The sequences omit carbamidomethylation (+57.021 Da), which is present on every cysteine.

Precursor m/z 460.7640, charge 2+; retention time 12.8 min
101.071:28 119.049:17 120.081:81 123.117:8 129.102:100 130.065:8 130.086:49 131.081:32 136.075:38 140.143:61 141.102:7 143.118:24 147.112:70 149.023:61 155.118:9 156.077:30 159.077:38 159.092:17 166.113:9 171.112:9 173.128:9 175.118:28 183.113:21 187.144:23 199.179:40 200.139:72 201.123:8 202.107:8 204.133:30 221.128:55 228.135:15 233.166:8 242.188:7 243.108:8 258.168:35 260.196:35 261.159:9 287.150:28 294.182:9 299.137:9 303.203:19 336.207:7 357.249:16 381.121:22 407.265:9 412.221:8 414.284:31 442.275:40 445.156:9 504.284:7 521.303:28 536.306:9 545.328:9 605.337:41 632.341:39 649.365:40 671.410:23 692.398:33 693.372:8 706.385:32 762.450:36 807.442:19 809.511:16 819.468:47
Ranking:
- TGLQNFLK, firm
Mods: none
Chemical formula: C42H69N11O12
Theoretical neutral mass: 919.5127 Da
Bond coverage: 7 of 7
From protein: Uncharacterized protein (DDB_G0275305, Q553W1)
Protein's organism: Dictyostelium discoideum
Measured neutral mass: 919.513 Da
Order not fixed by the main ion series: none
Assigned peaks:
147.112 → y1
260.196 → y2
407.265 → y3
521.303 → y4
261.159 → y4++
649.365 → y5
762.450 → y6
819.468 → y7
159.077 → b2
129.102 → y1-H2O
130.086 → y1-NH3
242.188 → y2-H2O
504.284 → y4-NH3
632.341 → y5-NH3
131.081 → a2
101.071 → imm(Q)
120.081 → imm(F)

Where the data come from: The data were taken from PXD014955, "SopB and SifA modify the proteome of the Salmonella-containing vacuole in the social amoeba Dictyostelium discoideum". Species listed for the study: Dictyostelium discoideum and Salmonella enterica subsp. enterica serovar Typhimurium str. 14028S. The study asks how the Salmonella Typhimurium effectors SopB and SifA remodel the Salmonella-containing vacuole in the amoeba Dictyostelium discoideum. Fractions enriched in the vacuoles were isolated from amoebae infected with wild-type, sopB or sifA bacteria and analysed by gel-fractionated shotgun proteomics. Sample details: fraction: gel slice 2. The digestion used trypsin. The fragmentation method was HCD, and the measurements were made on Q Exactive.